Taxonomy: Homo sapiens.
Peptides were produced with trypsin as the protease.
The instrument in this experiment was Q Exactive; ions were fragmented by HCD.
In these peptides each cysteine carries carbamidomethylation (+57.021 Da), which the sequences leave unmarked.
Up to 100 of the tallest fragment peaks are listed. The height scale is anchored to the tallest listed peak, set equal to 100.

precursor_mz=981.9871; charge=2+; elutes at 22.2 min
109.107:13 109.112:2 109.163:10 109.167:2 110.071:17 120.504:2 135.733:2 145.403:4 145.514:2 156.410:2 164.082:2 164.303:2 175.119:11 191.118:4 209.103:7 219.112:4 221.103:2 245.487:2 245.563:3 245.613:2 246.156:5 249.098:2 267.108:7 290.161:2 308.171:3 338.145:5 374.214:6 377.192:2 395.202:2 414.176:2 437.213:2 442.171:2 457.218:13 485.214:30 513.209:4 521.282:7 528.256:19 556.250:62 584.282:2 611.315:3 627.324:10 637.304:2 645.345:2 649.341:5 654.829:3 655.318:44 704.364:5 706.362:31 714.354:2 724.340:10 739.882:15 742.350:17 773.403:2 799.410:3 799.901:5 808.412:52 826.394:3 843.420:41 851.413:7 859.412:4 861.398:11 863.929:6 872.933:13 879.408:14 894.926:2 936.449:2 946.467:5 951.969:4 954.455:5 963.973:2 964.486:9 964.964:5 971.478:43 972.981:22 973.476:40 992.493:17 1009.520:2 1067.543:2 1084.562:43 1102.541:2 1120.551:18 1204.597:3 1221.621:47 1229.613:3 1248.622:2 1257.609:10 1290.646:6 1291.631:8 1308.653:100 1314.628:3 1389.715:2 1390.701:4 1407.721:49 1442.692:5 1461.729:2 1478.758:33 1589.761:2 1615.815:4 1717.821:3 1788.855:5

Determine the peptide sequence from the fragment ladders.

A precursor at m/z 981.9871 with charge 2+ means a neutral mass of 1961.960 Da.

In the y series, reading runs from the C-terminus and begins at water plus a proton (19.018):
y1 175.119: +156.101 = R
y2 246.156: +71.037 = A
y3 374.214: +128.058 = Q
y4 521.282: +147.068 = F
y5 649.341: +128.059 = Q
y6 706.362: +57.021 = G
y7 843.420: +137.058 = H
y8 971.478: +128.058 = Q
y9 1084.562: +113.084 = L/I
y10 1221.621: +137.059 = H
y11 1308.653: +87.032 = S
y12 1407.721: +99.068 = V
y13 1478.758: +71.037 = A
y14 1615.815: +137.057 = H
From the end of the y ladder to the whole peptide (MH+): 347.15 = a gap of unknown composition

b-ion ladder, read starting at the N-terminus, from a single proton (1.007):
b2 219.112: +218.105 = a gap that fits A + F (order open)
b4 485.214: +266.102 = a gap that fits E + H (order open)
b5 556.250: +71.036 = A
b6 655.318: +99.068 = V
b7 742.350: +87.032 = S
b8 879.408: +137.058 = H
b9 992.493: +113.085 = L/I
b10 1120.551: +128.058 = Q
b11 1257.609: +137.058 = H
b12 1314.628: +57.019 = G
b13 1442.692: +128.064 = Q
b14 1589.761: +147.069 = F
b15 1717.821: +128.060 = Q
b16 1788.855: +71.034 = A
From the last b ion up to MH+ less water: 156.10 = R

Given the precursor mass, the b ion at 219.112 and the y ion at 1615.815 break bonds that are 129.05 apart: E

Together the steps give [gap 218.105]EHAVSHLQHGQFQAR, with each open stretch written as its mass. Read L as L or I.

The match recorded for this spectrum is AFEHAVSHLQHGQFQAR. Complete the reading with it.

- AF: calculated 218.106, observed 218.105
Its calculated mass is 1961.961 Da, and the precursor gives 1961.960.

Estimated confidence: 99%
Assigned peaks: {"175.119": "y1", "246.156": "y2", "374.214": "y3", "521.282": "y4", "649.341": "y5", "706.362": "y6", "843.420": "y7", "971.478": "y8", "1084.562": "y9", "1221.621": "y10", "611.315": "y10^2", "1308.653": "y11", "654.829": "y11^2", "1407.721": "y12", "704.364": "y12^2", "1478.758": "y13", "739.882": "y13^2", "1615.815": "y14", "808.412": "y14^2", "872.933": "y15^2", "946.467": "y16^2", "219.112": "b2", "485.214": "b4", "556.250": "b5", "655.318": "b6", "742.350": "b7", "879.408": "b8", "992.493": "b9", "1120.551": "b10", "1257.609": "b11", "1314.628": "b12", "1442.692": "b13", "1589.761": "b14", "1717.821": "b15", "859.412": "b15^2", "1788.855": "b16", "894.926": "b16^2", "826.394": "y7-NH3", "954.455": "y8-NH3", "1067.543": "y9-NH3", "1204.597": "y10-NH3", "1290.646": "y11-H2O", "1291.631": "y11-NH3", "1389.715": "y12-H2O", "1390.701": "y12-NH3", "1461.729": "y13-NH3", "799.410": "y14-H2O^2", "799.901": "y14-NH3^2", "863.929": "y15-H2O^2", "637.304": "b6-H2O", "724.340": "b7-H2O", "861.398": "b8-H2O", "1102.541": "b10-H2O", "191.118": "a2", "457.218": "a4", "528.256": "a5", "627.324": "a6", "714.354": "a7", "851.413": "a8", "1229.613": "a11", "972.981": "precursor-H2O^2", "973.476": "precursor-NH3^2", "209.103": "internal HA", "249.098": "internal EH-H2O", "267.108": "internal EH", "308.171": "internal HAV", "338.145": "internal EHA", "395.202": "internal HAVS", "414.176": "internal FEH", "437.213": "internal EHAV", "110.071": "imm. H"}